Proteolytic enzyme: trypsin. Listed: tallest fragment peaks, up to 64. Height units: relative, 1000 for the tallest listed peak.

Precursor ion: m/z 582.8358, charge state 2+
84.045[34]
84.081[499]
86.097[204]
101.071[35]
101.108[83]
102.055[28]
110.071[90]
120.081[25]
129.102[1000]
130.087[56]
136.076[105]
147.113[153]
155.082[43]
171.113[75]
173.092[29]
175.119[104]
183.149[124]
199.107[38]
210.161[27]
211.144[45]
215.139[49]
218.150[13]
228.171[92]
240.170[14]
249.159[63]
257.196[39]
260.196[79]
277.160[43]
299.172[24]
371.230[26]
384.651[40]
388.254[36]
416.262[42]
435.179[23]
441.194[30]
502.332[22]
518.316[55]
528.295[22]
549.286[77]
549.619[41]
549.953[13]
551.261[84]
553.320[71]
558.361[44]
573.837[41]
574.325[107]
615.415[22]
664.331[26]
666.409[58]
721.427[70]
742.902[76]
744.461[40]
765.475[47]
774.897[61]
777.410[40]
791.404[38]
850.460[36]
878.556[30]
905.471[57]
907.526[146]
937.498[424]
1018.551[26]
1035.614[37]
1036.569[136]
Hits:
1) KVSEYGLQLK | 0.99
Elemental formula: C53H89N13O16 | Monoisotopic mass: 1163.6550 Da | Mass error: +1.7 ppm | Backbone bonds with an ion: 9 of 9 | Measured neutral mass: 1163.657 Da | Residues whose order the peaks leave open: none
Peak identities: 129.10 y1-H2O; 84.08 K-NH3 immonium; 937.50 y8; 86.10 L/I immonium; 147.11 y1; 1036.57 y9; 574.33 precursor-NH3++; 136.08 Y immonium; 228.17 b2; 101.11 a1; 260.20 y2; 721.43 y6; 905.47 b8; 130.09 y1-NH3; 211.14 b2-NH3; 558.36 y5; 777.41 b7; 850.46 y7; 388.25 y3; 101.07 Q immonium; 84.05 E-H2O immonium; 102.06 E immonium; 210.16 b2-H2O; 371.23 y3-NH3; 1018.55 b9; 664.33 b6; 299.17 int. GLQ
Probably mixed in: TPGAM(+15.99)EHELVLHQLR (3+, m/z 582.97): 175.12 y1; 199.11 b2; 416.26 y3; 553.32 y4; 765.48 y6; 878.56 y7